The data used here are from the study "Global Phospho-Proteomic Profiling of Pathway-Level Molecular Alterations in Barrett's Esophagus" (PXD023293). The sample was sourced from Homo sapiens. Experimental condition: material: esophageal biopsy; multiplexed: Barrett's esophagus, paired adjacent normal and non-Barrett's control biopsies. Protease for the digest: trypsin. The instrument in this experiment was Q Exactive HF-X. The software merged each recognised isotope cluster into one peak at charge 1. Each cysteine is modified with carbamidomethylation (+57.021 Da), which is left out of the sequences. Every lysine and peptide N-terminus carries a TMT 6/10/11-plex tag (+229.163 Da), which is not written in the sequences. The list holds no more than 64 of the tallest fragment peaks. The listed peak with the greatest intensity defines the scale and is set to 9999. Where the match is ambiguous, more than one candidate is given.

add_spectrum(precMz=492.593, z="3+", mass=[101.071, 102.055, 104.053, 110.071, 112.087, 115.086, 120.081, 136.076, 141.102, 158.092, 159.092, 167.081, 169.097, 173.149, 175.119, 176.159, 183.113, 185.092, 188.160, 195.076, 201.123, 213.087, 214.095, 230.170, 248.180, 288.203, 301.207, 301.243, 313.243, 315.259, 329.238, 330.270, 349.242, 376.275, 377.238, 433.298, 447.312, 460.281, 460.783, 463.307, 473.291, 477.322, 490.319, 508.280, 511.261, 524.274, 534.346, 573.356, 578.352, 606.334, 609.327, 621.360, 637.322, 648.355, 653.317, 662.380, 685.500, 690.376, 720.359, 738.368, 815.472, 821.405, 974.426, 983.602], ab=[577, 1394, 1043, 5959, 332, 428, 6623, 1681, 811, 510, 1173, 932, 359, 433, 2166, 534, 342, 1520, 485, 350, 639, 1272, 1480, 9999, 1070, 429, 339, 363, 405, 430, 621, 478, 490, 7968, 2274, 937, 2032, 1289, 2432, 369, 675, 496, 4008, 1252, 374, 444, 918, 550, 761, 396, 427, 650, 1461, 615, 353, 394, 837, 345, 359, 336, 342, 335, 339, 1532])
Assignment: FMETTM(ox)NK
Chance of being right: 99%
Modified residues: oxidation on M6 | Calculated monoisotopic mass: 1474.7566 Da | Explained intensity: 48% | Source protein: Guanylate-binding protein 6 (GBP6, Q6ZN66) | Residues: 383-390 | Species: Homo sapiens | Neutral mass: 1474.757 Da | Order taken from the database: T5-M6
Explained peaks:
102.055: immonium E
104.053: immonium M
120.081: immonium F
230.170: whole tag
349.242: a1
376.275: y1
377.238: b1
473.291: y2-NH3
490.319: y2
508.280: b2
573.356: y3-CH4SO
609.327: a3
637.322: b3
720.359: b4-H2O
738.368: b4
821.405: b5-H2O